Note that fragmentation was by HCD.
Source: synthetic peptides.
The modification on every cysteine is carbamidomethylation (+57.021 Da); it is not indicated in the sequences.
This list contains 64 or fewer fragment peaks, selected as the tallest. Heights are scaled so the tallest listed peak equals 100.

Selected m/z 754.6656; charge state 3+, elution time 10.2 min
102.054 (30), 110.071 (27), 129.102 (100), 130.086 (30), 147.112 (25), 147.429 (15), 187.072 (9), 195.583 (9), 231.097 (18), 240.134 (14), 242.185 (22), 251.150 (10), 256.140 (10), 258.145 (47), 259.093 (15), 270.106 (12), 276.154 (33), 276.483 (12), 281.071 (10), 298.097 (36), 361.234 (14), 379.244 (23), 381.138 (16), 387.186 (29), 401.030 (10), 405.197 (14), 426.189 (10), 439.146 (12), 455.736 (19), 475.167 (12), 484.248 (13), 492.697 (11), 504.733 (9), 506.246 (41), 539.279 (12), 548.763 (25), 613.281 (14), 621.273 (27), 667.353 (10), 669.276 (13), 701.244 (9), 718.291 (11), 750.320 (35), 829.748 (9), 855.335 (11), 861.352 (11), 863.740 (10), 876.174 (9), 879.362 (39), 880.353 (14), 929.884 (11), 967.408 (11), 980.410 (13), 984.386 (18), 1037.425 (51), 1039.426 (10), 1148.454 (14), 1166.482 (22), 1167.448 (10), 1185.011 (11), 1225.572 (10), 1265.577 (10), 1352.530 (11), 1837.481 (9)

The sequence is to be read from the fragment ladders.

Precursor at m/z 754.6656 and 3+, hence neutral mass 2260.975 Da.

y series, C-terminal residue first, counted from water plus a proton (19.018):
y1 147.112: +128.094 = K
y2 276.154: +129.042 = E
y3 405.197: +129.043 = E
y4 506.246: +101.049 = T
y5 621.273: +115.027 = D
y6 750.320: +129.047 = E
y7 879.362: +129.042 = E
y8 980.410: +101.048 = T
y9 1037.425: +57.015 = G
y10 1166.482: +129.057 = E
y12 1352.530: +186.048 = a mass that would fit A + D, or E + G
What is left from the last y ion to MH+: 909.45 = a gap, left open

b ions: N-terminus first, starting mass one proton (1.007):
b2 242.185: +241.178 = a mass that would fit K + L/I
b3 379.244: +137.059 = H
b4 539.279: +160.035 = C(+57.02)
b? 1225.572: +686.293 = a gap, left open

Between the cleavages of b 539.279 and y 1352.530, by the precursor mass: 371.18 = a gap, left open

Reading, N- to C-terminus: (241.178 Da)HC(371.18 Da)(186.048 Da)EGTEEDTEEK (unresolved stretches are given as masses).

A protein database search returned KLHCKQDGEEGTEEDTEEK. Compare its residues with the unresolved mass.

Gap 241.178 -> KL (241.179)
Gap 371.18 -> KQD (371.180)
Gap 186.048 -> GE (186.064)
Whole peptide: calculated 2260.975 Da, measured 2260.975.

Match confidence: 99%
Peak labels: y1-H2O at 129.102 | y9 at 1037.425 | y2-H2O at 258.145 | y4 at 506.246 | y7 at 879.362 | int(HC) at 298.097 | y6 at 750.320 | y2 at 276.154 | immonium E at 102.054 | y1-NH3 at 130.086 | y3-H2O at 387.186 | y5 at 621.273 | immonium H at 110.071 | b9++ at 548.763 | y1 at 147.112 | b3 at 379.244 | y10 at 1166.482 | b2 at 242.185 | b7++ at 455.736 | int(TE) at 231.097 | int(EE) at 259.093 | y3 at 405.197 | b10++ at 613.281 | y10-H2O at 1148.454 | b3-H2O at 361.234 | b8++ at 484.248 | y8 at 980.410 | b4 at 539.279 | int(TEED) at 475.167 | y12 at 1352.530 | y7-H2O at 861.352 | int(LH) at 251.150 | b11-NH3 at 1265.577 | b10 at 1225.572 | int(HCK) at 426.189 | int(GE) at 187.072